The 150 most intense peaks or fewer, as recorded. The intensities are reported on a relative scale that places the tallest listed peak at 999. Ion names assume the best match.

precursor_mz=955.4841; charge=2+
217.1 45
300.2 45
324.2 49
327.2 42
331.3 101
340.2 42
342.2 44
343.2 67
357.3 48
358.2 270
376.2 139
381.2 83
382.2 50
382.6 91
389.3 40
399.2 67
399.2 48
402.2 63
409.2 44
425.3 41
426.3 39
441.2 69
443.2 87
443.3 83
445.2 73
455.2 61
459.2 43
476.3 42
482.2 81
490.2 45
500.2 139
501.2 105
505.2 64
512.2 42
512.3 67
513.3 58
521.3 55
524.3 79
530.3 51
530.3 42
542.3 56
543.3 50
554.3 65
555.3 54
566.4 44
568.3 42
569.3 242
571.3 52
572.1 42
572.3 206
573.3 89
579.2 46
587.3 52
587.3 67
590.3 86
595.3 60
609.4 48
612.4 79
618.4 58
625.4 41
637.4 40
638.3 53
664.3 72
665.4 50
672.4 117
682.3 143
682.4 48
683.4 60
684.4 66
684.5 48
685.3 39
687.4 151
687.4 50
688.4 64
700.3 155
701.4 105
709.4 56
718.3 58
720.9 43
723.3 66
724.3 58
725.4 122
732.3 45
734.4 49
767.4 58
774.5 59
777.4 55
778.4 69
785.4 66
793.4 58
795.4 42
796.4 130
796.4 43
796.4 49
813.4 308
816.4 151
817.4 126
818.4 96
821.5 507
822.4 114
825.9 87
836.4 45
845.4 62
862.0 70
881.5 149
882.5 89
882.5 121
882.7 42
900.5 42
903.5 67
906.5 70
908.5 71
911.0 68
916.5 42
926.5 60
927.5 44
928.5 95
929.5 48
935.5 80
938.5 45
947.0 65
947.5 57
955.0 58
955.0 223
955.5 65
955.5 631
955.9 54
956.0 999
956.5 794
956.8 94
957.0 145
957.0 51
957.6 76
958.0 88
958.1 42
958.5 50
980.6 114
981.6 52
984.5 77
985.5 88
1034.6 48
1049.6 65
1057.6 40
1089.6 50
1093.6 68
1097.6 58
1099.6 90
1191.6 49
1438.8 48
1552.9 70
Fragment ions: y3 331.3, y5 609.4, y7 821.5, y8 984.5, y9 1097.6, b4 399.2, b5 500.2, b6 587.3, b7 700.3, b8 813.4, b9 926.5, b10 1089.6, b4-H2O 381.2, b5-H2O 482.2, b6-H2O 569.3, b7-H2O 682.3, b8-H2O 795.4, b9-H2O 908.5, a7 672.4, y7 M+1 822.4, b9 M+1 927.5
ID: GPEDTSLLLYPDFMAIK
Probability: 0.99
Competing matches: nothing close
Mods: none
Formula: C88H136N18O27S
Theoretical neutral mass: 1908.9543 Da
Precursor error: -0.3 ppm
Matched intensity: 19%
Bonds covered: 9 of 16
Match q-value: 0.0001
Source protein: ISWI one complex protein 3 (IOC3, P43596)
Organism: Saccharomyces cerevisiae
Neutral mass: 1908.954 Da

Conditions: Origin (species): Saccharomyces cerevisiae. Experimental condition: strain: BY4741; material: isolated vacuoles; genotype: vps35 deletion; time: stationary phase. Enzymatic digestion was performed using trypsin. Fragment masses are of low resolution, good to about 0.5 m/z.